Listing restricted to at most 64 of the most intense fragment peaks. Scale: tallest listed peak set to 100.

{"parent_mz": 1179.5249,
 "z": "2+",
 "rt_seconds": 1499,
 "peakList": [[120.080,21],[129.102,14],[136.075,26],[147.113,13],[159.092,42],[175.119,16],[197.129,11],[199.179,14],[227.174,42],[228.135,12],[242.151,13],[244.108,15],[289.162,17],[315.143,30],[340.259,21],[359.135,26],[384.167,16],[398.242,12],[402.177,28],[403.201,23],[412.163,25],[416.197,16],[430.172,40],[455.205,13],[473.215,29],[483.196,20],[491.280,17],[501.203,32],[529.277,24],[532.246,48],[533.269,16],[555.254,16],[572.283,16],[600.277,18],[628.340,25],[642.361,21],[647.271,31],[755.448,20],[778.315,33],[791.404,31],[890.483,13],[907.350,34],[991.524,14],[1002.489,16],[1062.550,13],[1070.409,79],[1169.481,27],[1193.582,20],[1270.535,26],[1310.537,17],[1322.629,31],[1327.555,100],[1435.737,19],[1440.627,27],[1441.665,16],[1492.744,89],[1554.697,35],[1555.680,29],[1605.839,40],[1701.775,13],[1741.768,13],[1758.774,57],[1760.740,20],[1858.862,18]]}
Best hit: ADGWAVGFNLGTVYEMDENNR
Chance of being right: 0.99
Molecular formula: C102H148N28O35S; Intensity explained: 58%; Bond coverage: 17 of 20; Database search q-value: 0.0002; From protein: Long-chain fatty acid transport protein (VC_1043, Q9KT62); Position in protein: 220-240; Residues whose order the peaks leave open: A1-W4
Peaks accounted for:
1327.56	y11
1070.41	y8
1758.77	y15
532.25	y4
159.09	imm(W)
430.17	b4
1554.70	y13
907.35	y7
778.32	y6
501.20	b5
647.27	y5
315.14	int(GWA)
473.22	a5
402.18	a4
1440.63	y12
1169.48	y9
359.14	int(DGW)
136.08	imm(Y)
1270.54	y10
412.16	b4-H2O
403.20	y3
120.08	imm(F)
483.20	b5-H2O
600.28	b6
289.16	y2
1310.54	y11-NH3
572.28	a6
175.12	y1
244.11	int(GW)
1701.78	y14
1741.77	y15-NH3
228.14	int(NL)

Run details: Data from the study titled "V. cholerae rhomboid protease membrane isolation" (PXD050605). organism=Vibrio cholerae O1 biovar El Tor str. N16961. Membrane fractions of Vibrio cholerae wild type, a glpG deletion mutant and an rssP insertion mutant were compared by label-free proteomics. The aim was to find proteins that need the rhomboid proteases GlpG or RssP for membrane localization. Conditions of this sample: strain: N16961; material: membrane fraction; fraction: gel band 10. The peptides come from proteins digested with trypsin. The mass spectrometer was Orbitrap Fusion Lumos.